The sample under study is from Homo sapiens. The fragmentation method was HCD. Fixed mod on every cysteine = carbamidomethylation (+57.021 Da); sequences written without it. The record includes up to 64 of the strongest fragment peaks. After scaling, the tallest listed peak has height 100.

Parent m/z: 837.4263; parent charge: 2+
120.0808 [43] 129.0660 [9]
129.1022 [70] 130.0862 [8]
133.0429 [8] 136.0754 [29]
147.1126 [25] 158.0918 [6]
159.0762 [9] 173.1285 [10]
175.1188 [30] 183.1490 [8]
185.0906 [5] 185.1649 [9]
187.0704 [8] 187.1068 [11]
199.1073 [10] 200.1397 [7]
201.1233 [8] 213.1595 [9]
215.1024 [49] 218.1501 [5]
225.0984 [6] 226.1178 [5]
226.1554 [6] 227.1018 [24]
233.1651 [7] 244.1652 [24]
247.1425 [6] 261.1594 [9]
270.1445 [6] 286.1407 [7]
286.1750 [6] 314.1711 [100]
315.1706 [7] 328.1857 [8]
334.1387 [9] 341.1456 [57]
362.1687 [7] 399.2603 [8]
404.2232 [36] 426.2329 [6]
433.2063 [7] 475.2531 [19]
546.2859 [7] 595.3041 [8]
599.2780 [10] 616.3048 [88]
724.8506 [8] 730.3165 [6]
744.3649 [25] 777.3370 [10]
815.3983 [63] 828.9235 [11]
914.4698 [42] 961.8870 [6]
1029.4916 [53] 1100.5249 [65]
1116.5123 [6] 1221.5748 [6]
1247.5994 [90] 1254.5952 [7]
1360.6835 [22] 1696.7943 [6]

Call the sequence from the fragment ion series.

The precursor's neutral mass is 1672.838 Da, given m/z 837.4263 and charge 2+.

Series: y; read from: C-terminus; start: water plus a proton (19.018):
y1 175.1188: +156.1010 = R
y3 404.2232: +229.1044 = perhaps Q + T (order unknown)
y5 616.3048: +212.0816 = perhaps D + P (order unknown)
y6 744.3649: +128.0601 = Q
y7 815.3983: +71.0334 = A
y8 914.4698: +99.0715 = V
y9 1029.4916: +115.0218 = D
y10 1100.5249: +71.0333 = A
y11 1247.5994: +147.0745 = F
y12 1360.6835: +113.0841 = L/I
Whole peptide (MH+) minus the last y ion: 313.16 = a gap of unknown composition

b ions in order from the N-terminus, measured from a proton (1.007):
b2 215.1024: +214.0951 = perhaps D + V (order unknown)
b3 314.1711: +99.0687 = V

From these steps alone: (214.0951 Da)VLFADVAQ(212.0816 Da)(229.1044 Da)R. Any L could be I.

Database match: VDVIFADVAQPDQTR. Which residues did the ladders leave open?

214.0951 Da is VD, whose residues add up to 214.095.
212.0816 Da is PD, whose residues add up to 212.080.
229.1044 Da is QT, whose residues add up to 229.106.
Total: 1672.842 Da calculated, 1672.838 Da from the precursor.

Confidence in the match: firm, 99%
Peak annotations: 120.0808 = imm F, 158.0918 = y1-NH3, 159.0762 = int(AD-CO), 175.1188 = y1, 185.1649 = int(VI-CO), 187.0704 = int(AD), 187.1068 = a2, 213.1595 = int(VI), 215.1024 = b2, 226.1178 = int(QP), 233.1651 = int(IF-CO), 261.1594 = int(IF), 286.1407 = int(ADV), 286.1750 = a3, 314.1711 = b3, 328.1857 = int(DVI), 334.1387 = int(FAD), 341.1456 = int(QPD), 404.2232 = y3, 433.2063 = int(FADV), 475.2531 = int(DVIF), 599.2780 = y5-NH3, 616.3048 = y5, 744.3649 = y6, 815.3983 = y7, 914.4698 = y8, 1029.4916 = y9, 1100.5249 = y10, 1247.5994 = y11, 1360.6835 = y12